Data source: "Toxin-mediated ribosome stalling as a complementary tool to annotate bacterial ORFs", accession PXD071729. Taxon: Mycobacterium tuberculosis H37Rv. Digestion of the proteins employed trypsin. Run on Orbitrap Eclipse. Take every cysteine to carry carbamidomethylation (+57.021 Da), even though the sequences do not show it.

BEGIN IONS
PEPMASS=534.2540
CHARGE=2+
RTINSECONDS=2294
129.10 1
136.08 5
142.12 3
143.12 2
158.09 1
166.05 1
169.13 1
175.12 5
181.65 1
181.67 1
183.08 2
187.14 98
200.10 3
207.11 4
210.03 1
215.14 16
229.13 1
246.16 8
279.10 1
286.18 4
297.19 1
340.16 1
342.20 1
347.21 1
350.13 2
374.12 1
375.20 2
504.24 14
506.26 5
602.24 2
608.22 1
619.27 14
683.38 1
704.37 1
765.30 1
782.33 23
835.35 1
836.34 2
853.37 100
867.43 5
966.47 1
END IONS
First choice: TIAYDEEAR
How sure: almost certain, 99%
Chemical formula: C45H70N12O18
Precursor error: +0.3 ppm
Share of listed intensity explained: 88%
Protein: Chaperonin GroEL 2 (groEL2, P9WPE7)
Protein positions: 4-12
Organism: Mycobacterium tuberculosis
Neutral mass: 1066.493 Da
Residues whose order the peaks leave open: T1-I2
Assignments: y1 = 175.12; y2 = 246.16; y3 = 375.20; y4 = 504.24; y5 = 619.27; y6 = 782.33; y7 = 853.37; b2 = 215.14; b3 = 286.18; y1-17 = 158.09; y2-17 = 229.13; y5-17 = 602.24; y7-18 = 835.35; y7-17 = 836.34; a2 = 187.14; int. YD = 279.10; int. AYD = 350.13; int. DEE = 374.12; Imm-Y = 136.08